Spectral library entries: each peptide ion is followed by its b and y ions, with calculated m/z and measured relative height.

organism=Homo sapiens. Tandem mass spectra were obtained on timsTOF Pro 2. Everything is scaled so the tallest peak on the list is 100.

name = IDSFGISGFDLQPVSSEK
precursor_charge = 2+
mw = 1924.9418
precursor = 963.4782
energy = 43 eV
MZ,I(rel),assignment
363.187,85,y(3)
450.219,73,y(4)
520.240,51,b(5)
549.288,70,y(5)
633.324,25,b(6)
646.341,100,y(6)
720.356,41,b(7)
774.399,44,y(7)
777.378,54,b(8)
924.446,61,b(9)
1002.510,46,y(9)
1039.473,53,b(10)
1149.579,46,y(10)
1206.600,50,y(11)
1280.616,90,b(12)
1293.632,31,y(12)

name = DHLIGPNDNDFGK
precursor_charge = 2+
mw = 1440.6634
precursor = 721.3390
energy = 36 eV
MZ,I(rel),assignment
253.093,70,b(2)
366.177,84,b(3)
479.261,24,b(4)
580.273,39,y(5)
809.342,15,y(7)
906.395,100,y(8)
963.417,54,y(9)
976.448,10,b(9)
1076.501,30,y(10)

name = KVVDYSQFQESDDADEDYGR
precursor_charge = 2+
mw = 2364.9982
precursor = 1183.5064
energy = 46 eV
MZ,I(rel),assignment
395.204,73,y(3)
442.266,71,b(4)
510.231,100,y(4)
692.361,25,b(6)
967.488,35,b(8)